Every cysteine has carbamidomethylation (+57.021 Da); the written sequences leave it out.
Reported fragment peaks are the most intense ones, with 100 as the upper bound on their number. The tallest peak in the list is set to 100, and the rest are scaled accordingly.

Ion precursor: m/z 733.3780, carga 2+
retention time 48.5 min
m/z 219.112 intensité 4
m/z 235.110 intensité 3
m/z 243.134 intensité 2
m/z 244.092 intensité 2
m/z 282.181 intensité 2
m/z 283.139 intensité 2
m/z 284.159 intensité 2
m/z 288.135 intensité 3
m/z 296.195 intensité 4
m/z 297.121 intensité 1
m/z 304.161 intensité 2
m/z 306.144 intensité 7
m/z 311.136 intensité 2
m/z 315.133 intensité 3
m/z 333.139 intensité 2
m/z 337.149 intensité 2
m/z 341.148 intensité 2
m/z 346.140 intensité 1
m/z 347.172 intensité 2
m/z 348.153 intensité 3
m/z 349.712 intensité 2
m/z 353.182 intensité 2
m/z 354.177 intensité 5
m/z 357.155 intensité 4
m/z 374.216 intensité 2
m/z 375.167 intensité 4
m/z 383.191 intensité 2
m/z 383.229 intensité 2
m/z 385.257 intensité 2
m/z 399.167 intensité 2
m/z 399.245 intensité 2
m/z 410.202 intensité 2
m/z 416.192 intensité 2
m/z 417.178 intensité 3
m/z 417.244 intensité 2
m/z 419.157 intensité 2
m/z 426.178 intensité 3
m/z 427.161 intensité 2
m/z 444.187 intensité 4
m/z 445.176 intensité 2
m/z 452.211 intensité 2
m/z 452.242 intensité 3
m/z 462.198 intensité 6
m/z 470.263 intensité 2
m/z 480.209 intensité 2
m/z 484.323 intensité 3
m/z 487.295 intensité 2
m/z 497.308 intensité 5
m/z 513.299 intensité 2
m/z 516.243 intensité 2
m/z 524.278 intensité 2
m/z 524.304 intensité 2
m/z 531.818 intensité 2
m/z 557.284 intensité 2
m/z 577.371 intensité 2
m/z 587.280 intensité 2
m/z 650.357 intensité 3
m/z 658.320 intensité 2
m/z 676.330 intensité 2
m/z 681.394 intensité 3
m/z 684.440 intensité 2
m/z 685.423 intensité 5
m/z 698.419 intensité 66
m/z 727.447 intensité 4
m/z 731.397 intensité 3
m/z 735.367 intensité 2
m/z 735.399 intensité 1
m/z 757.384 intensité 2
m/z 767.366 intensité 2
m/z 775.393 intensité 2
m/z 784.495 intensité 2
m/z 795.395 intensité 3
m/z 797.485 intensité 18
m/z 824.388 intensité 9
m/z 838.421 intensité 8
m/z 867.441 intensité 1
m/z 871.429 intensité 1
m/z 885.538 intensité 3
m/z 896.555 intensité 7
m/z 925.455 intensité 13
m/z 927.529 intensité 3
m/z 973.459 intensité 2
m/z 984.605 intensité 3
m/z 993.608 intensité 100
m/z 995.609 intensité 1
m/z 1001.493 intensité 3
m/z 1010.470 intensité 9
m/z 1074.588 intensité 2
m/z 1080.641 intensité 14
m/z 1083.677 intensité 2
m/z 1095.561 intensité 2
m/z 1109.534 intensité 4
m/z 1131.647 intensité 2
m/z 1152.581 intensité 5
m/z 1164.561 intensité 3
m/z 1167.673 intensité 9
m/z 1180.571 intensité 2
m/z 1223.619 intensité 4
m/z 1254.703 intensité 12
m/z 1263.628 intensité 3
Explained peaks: 374.216 (y4) | 487.295 (y5 +I) | 650.357 (y6 +Y) | 838.421 (y8 +GM) | 925.455 (y9 +S) | 1095.561 (y11 +GL) | 1152.581 (y12 +G) | 1223.619 (y13 +A) | 243.134 (b2 +EL) | 470.263 (y5-NH3) | 353.182 (b4-H2O) | 410.202 (b5-H2O)
Peptide matches:
1. ELAGGLSGMYIGAAR	90%
Calculated monoisotopic mass: 1464.7395 Da; Error: +1.3 ppm; Cleavages seen: 8 of 14; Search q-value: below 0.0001; Protein match: Sister-chromatid cohesion protein 3 (SCC3, O82265); Observed mass: 1464.741 Da; Stretches of unproven order: E1-L2, G5-L6, G8-M9, G12-R15

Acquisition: The sample was prepared from Arabidopsis thaliana. The sample: extract: IgG bead affinity purification, in-gel tryptic digest. Proteins were digested with trypsin. Instrument of acquisition: maXis.